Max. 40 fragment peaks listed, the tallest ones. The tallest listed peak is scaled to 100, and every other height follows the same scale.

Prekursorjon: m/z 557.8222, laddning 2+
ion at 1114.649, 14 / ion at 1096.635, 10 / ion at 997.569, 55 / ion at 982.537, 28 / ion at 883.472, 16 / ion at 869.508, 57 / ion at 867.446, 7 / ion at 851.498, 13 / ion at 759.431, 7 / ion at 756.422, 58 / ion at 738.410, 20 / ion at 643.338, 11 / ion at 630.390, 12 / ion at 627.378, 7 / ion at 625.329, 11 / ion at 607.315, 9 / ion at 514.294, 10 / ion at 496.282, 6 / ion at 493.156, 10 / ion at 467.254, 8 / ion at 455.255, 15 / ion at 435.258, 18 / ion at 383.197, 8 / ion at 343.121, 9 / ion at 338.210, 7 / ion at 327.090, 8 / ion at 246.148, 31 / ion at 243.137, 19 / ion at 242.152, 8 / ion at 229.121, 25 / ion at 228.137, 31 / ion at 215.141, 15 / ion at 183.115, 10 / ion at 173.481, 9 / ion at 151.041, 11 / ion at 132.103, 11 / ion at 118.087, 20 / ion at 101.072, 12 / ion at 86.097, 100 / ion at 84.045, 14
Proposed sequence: ELLETGLIQV (99%)
Modifications: none
Molecular formula: C50H87N11O17
Error: +1.5 ppm
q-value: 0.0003
Peak identities:
  84.045 imm(E-H2O)
  86.097 imm(L/I)
  101.072 imm(Q)
  118.087 y1
  215.141 a2
  228.137 y2-H2O
  229.121 y2-NH3
  242.152 int(IQ)
  243.137 b2
  246.148 y2
  338.210 b3-H2O
  467.254 b4-H2O
  625.329 b6-H2O
  630.390 y6
  643.338 b6
  738.410 b7-H2O
  756.422 b7
  759.431 y7
  851.498 b8-H2O
  869.508 b8
  997.569 b9
  1114.649 precursor

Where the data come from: Source species: Homo sapiens. Experimental condition: run type: fraction series; strain: SK-N-MC expressing HLA-A*02:01; material: cells; health: Ewing sarcoma; treatment: untreated; extract: HLA class I peptides (bb7.2 immunoprecipitation); fraction: 10. No protease was added before measurement. What were the spectra measured on? Orbitrap Fusion.